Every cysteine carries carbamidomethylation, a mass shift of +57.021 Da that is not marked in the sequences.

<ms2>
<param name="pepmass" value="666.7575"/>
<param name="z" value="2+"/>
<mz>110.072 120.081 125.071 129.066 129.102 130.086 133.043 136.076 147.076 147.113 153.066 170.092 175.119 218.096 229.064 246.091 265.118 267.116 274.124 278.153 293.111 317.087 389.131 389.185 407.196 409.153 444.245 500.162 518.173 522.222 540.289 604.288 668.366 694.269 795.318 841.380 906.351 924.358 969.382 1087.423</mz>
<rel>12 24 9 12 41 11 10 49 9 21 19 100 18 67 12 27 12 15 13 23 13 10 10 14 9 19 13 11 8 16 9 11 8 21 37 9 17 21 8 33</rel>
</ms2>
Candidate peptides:
1. NMYETGDDEMK - confident, 99%
Elemental formula: C53H81N13O23S2; Theoretical neutral mass: 1331.5010 Da; Mass error: -0.4 ppm; Matched intensity: 59%; Backbone bonds with an ion: 8 of 10; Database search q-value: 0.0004; Protein: Calcyclin-binding protein (LOC118271747, A0A2H1X061); Order taken from the database: N1-M2, G6-D7
Labelled peaks:
* 218.10 = a2
* 136.08 = immonium Y
* 129.10 = y1-H2O
* 795.32 = y7
* 1087.42 = y9
* 246.09 = b2
* 278.15 = y2
* 924.36 = y8
* 694.27 = y6
* 147.11 = y1
* 409.15 = b3
* 906.35 = y8-H2O
* 522.22 = y4
* 389.19 = y3-H2O
* 293.11 = int YE
* 265.12 = int YE-CO
* 229.06 = b2-NH3
* 130.09 = y1-NH3
* 389.13 = int TGDD
* 407.20 = y3

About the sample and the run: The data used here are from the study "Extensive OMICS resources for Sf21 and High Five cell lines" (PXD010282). The study's record names Spodoptera frugiperda and Trichoplusia ni. Experimental condition: strain: Sf21; material: cells; extract: tryptic peptides, high pH reversed-phase prefractionated; method: MaxQuant Andromeda peak list, HCD FTMS. Digestion: trypsin. These are deconvoluted peaks, so an ion of higher charge, the precursor included, can appear at its 1+ m/z.